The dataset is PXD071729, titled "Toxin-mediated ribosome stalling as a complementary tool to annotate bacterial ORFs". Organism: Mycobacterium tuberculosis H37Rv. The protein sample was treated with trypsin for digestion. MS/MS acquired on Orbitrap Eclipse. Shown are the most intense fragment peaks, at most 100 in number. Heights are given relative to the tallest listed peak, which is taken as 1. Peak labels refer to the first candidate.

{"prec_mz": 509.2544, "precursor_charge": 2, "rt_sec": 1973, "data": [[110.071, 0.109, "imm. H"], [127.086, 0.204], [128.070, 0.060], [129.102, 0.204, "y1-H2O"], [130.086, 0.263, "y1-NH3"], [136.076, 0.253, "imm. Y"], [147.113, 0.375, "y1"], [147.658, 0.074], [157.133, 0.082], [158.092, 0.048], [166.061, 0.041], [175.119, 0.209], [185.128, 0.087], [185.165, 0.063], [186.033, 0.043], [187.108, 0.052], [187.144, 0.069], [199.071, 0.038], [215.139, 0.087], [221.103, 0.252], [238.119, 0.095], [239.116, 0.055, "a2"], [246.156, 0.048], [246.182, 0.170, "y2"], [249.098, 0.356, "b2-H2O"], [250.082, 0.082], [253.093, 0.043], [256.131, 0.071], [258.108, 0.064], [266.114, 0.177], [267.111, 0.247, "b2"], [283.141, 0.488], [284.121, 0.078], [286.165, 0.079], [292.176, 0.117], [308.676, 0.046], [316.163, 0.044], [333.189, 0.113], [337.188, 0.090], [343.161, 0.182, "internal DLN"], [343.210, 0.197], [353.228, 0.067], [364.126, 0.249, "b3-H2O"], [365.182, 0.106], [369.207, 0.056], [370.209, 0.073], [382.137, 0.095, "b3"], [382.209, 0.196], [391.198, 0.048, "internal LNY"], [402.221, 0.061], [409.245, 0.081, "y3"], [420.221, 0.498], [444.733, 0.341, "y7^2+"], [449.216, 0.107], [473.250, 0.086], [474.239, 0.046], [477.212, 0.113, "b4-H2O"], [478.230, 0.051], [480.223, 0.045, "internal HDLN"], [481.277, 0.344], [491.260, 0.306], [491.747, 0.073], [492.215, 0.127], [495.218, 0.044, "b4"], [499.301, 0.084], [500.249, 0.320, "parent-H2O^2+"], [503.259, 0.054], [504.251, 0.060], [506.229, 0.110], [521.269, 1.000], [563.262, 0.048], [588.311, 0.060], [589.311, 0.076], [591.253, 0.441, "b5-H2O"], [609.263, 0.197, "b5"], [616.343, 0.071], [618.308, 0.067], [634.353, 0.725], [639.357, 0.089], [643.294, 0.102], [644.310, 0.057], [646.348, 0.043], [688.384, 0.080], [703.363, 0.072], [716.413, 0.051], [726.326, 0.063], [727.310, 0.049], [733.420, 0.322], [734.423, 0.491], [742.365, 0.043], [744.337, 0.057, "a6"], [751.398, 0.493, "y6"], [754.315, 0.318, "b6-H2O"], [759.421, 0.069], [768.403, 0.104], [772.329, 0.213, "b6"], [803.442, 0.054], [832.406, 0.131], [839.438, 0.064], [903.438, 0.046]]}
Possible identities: {"EHDLNYVK": "99%"}
Mods: none
Elemental formula: C45H68N12O15
Monoisotopic mass: 1016.4927 Da
Precursor mass error: +1.5 ppm
Backbone bonds with an ion: 7 of 7
Source protein: Succinate--CoA ligase [ADP-forming] subunit beta (sucC, P9WGC5)
Precursor neutral mass: 1016.494 Da
Residues the ladder does not order: none